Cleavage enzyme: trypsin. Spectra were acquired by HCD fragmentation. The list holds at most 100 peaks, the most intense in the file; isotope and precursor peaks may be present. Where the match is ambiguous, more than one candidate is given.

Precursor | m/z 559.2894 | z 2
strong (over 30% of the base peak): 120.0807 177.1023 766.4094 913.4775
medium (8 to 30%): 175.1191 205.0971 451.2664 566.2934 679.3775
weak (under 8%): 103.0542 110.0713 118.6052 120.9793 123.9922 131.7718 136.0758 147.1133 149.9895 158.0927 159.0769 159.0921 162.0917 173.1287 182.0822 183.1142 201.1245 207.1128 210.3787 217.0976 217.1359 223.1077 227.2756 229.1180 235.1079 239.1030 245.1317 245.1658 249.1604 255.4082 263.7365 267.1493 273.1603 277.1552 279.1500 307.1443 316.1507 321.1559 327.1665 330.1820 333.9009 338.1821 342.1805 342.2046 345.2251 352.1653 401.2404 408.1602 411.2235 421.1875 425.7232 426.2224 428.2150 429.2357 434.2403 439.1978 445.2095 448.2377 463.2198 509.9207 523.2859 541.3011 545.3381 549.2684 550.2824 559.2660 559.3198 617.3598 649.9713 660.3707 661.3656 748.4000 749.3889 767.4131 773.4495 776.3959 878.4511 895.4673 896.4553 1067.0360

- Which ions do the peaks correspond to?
  175.1191: y(1) +R, 338.1821: y(2) +Y, 451.2664: y(3) +L, 566.2934: y(4) +D, 679.3775: y(5) +L, 766.4094: y(6) +S, 913.4775: y(7) +F, 205.0971: b(2) +GF, 352.1653: b(3) +F, 439.1978: b(4) +S, 158.0927: y(1)-NH3, 321.1559: y(2)-NH3, 434.2403: y(3)-NH3, 549.2684: y(4)-NH3, 661.3656: y(5)-H2O, 748.4000: y(6)-H2O, 749.3889: y(6)-NH3, 895.4673: y(7)-H2O, 896.4553: y(7)-NH3, 448.2377: y(7)-H2O++, 421.1875: b(4)-H2O, 177.1023: a(2), 550.2824: precursor-H2O++, 173.1287: internal SL-CO, 183.1142: internal SL-H2O, 201.1245: internal SL, 207.1128: internal FS-CO, 217.0976: internal FS-H2O, 229.1180: internal LD, 235.1079: internal FS, 249.1604: internal LY-CO, 277.1552: internal LY, 316.1507: internal SLD, 342.2046: internal LDL, 429.2357: internal SLDL, 463.2198: internal FSLD, 120.0807: imm F, 136.0758: imm Y, 767.4131: y(6) M+1

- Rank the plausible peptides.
  GFFSLDLYR
Posterior probability: 0.99
Runners-up: -

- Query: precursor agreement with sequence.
  With a calculated m/z of 559.2875, the error comes to +3.4 ppm.